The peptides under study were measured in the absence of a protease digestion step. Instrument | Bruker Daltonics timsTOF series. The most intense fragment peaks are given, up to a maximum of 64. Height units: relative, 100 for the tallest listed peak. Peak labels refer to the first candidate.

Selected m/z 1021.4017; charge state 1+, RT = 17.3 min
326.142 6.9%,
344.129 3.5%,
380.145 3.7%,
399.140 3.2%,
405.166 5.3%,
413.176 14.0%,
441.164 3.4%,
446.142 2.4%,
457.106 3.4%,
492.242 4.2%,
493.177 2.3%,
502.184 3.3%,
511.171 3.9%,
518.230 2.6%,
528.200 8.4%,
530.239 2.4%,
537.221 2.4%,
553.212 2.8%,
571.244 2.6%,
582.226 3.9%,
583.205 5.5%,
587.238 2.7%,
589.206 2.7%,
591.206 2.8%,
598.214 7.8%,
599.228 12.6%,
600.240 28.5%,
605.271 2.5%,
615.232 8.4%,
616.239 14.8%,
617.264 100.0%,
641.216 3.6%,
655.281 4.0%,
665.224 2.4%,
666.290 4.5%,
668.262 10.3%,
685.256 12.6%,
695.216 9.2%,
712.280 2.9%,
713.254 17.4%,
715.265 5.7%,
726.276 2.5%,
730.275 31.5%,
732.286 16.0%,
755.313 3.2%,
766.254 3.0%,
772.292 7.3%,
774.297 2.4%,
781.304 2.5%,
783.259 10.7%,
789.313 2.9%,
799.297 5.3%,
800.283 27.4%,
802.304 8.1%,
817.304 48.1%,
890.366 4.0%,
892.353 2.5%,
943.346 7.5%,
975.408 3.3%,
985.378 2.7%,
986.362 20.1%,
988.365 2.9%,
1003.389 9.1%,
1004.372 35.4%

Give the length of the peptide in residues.
Residues: 9.

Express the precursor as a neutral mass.
Applying (m/z − 1.00728) × 1 yields 1020.394 Da.

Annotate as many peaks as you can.
326.142 (int PNN), 413.176 (int PNNS), 441.164 (int DPNN), 502.184 (b5), 598.214 (b6-H2O), 600.240 (y5-NH3), 616.239 (b6), 617.264 (y5), 712.280 (b7-H2O), 713.254 (b7-NH3), 715.265 (y6-NH3), 730.275 (b7), 732.286 (y6), 789.313 (a8), 799.297 (b8-H2O), 800.283 (b8-NH3), 802.304 (y7-NH3), 817.304 (b8), 890.366 (y8), 1003.389 (precursor-H2O), 1004.372 (precursor-NH3)

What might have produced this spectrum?
MASDPNNSW (prob. 99%)

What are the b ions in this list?
b5, b6, b7 and b8.